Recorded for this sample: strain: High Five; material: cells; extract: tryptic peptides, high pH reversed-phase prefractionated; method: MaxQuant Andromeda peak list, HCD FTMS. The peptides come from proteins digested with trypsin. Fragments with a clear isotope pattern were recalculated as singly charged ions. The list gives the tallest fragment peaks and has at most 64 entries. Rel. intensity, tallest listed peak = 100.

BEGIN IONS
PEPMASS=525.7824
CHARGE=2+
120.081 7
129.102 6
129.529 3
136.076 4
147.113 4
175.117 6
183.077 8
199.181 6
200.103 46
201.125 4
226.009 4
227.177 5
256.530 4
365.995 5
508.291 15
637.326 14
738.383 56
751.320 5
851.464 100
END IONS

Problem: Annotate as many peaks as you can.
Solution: 175.117 y1 +R; 508.291 y4 +VFS; 637.326 y5 +Q[Deamidated]; 738.383 y6 +T; 851.464 y7 +L; 200.103 b2 +AQ; 183.077 b2-NH3; 120.081 imm. F

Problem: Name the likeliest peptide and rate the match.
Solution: AQLTQ[Deamidated]VFSR, almost certain, 99%

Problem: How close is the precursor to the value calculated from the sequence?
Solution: -0.3 ppm, based on a calculated m/z of 525.7826.